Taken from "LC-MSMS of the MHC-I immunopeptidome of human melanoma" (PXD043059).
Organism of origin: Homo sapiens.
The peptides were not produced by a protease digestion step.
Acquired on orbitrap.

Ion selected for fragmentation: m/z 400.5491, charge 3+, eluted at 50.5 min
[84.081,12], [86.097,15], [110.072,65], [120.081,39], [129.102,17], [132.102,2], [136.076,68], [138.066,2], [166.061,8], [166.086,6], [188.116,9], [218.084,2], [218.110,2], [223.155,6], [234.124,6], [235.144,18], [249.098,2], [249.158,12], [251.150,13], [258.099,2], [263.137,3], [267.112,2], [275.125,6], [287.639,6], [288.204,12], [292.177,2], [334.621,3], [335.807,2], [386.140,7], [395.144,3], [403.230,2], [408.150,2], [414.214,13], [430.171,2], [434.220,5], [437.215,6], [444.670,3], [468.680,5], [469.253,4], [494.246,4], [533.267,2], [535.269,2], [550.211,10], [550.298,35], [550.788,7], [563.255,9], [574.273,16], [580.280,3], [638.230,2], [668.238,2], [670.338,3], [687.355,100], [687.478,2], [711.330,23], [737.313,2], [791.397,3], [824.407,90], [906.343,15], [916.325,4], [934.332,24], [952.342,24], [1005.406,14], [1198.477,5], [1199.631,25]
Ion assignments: y1 +I (132.102), y2 +R (288.204), y3 +D (403.230), y4 +F (550.298), y5 +H (687.355), y6 +H (824.407), y7++ +I (469.253), y8++ +Y (550.788), b2 +VY (263.137), y4-NH3 (533.267), y5-NH3 (670.338), a2 (235.144), precursor (1199.631), internal IH-CO (223.155), internal IH (251.150), internal HH (275.125), internal YIH (414.214), immonium L/I (86.097), immonium H (110.072), immonium F (120.081), immonium Y (136.076)
Proposed peptides:
* VYIHHFDRI | 99%
PTMs: none
Theoretical neutral mass: 1198.6247 Da
Precursor error: +0.6 ppm
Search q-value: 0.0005
Taxon: Homo sapiens
Residues the ladder does not order: none